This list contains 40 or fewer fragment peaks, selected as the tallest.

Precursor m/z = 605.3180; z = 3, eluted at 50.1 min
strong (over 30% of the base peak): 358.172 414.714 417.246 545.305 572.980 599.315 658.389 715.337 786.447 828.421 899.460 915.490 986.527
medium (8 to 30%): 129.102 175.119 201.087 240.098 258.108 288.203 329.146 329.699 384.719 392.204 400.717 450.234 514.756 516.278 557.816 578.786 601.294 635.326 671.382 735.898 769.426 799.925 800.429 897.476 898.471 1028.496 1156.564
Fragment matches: {"y1": 175.119, "y2": 288.203, "y3": 417.246, "y4": 545.305, "y5": 658.389, "y5(2+)": 329.699, "y6": 786.447, "y7": 915.490, "y8": 986.527, "b5": 601.294, "b6": 715.337, "b6(2+)": 358.172, "b7": 828.421, "b7(2+)": 414.714, "b8": 899.460, "b8(2+)": 450.234, "b9": 1028.496, "b9(2+)": 514.756, "b10": 1156.564, "b10(2+)": 578.786, "b11(2+)": 635.326, "y6-NH3": 769.426, "y6-H2O(2+)": 384.719, "y7-H2O": 897.476, "y7-NH3": 898.471, "a7": 800.429, "parent-H2O(3+)": 599.315, "AE internal": 201.087, "QE-H2O internal": 240.098, "QE internal": 258.108, "AEQ internal": 329.146}
Likeliest peptide: KQSQENLAEQLQELR 99%
Chemical formula: C75H128N24O28
Calculated mass: 1812.9330 Da
Precursor error: -0.5 ppm
Bond coverage: 10 of 14
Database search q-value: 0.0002
Observed mass: 1812.932 Da

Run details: The sample is from Schizosaccharomyces pombe. Experimental condition: strain: h- cwf28-TAP::KanMX4; genotype: Cwf28 C-terminally TAP-tagged; material: tandem affinity purification eluate from cells; treatment: bait: Cwf28-TAP; medium: YE + 5S, 32 °C; extract: tandem affinity purification, tryptic digest. Protein cleavage by trypsin. Fragmentation: HCD; instrument: LTQ Orbitrap Elite.